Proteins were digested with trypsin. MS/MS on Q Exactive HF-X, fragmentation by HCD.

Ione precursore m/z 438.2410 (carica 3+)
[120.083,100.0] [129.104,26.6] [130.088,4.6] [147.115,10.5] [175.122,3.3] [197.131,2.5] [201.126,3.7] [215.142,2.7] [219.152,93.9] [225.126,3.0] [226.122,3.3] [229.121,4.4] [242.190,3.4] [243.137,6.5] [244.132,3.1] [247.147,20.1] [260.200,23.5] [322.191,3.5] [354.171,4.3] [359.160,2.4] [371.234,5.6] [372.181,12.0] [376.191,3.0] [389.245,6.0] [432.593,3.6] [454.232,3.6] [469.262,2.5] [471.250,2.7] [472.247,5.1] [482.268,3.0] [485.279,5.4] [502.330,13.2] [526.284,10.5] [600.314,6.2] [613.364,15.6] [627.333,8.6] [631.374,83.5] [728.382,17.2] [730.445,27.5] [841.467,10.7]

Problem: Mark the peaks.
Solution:
120.083 → F immonium
175.122 → y1
201.126 → a2
229.121 → b2
322.191 → y2
359.160 → internal DDK
454.232 → b4-H2O
469.262 → y3
472.247 → b4
526.284 → y4
600.314 → y10 2+
627.333 → y5
728.382 → y6
841.467 → y7

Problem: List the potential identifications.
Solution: IDDKLTTGFFR [near certain]

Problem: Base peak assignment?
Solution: The ion F immonium gives the peak at m/z 120.083; it corresponds to the immonium ion of phenylalanine.

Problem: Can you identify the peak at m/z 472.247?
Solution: m/z 472.247 is identified as b4, representing the first 4 residues (IDDK), charge 1+.